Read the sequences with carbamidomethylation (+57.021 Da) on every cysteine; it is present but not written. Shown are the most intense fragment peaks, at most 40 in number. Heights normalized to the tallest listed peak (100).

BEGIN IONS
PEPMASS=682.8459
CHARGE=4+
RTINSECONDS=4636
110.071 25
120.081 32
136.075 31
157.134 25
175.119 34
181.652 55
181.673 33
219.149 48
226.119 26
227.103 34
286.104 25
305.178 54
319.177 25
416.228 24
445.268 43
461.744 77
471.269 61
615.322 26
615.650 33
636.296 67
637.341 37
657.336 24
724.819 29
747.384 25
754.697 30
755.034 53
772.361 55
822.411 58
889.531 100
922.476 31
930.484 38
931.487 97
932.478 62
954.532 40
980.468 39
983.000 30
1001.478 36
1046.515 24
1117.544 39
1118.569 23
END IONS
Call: LRETHLGDWQGLTHAQIDADAPGAR (good, 90%)
Chemical formula: C117H182N38O38
Calculated monoisotopic mass: 2727.3477 Da
Bond coverage: 7 of 24
Species: Mycobacterium tuberculosis
Precursor neutral mass: 2727.354 Da
What each peak is: immonium H = 110.071; y1+ = 175.119; internal APG = 226.119; b5++ = 319.177; b8++ = 461.744; y5+ = 471.269; b16+++ = 615.322; b5+ = 637.341; y7+ = 657.336; y8+ = 772.361; b8+ = 922.476; y20++ = 1046.515

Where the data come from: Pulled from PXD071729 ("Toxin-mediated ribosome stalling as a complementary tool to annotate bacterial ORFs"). The sample under study is from Mycobacterium tuberculosis H37Rv. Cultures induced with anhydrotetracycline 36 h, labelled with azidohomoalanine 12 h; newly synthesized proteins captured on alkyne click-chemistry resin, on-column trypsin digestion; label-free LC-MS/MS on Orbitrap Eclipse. enzyme=trypsin. The mass spectrometer used for acquisition was Orbitrap Eclipse.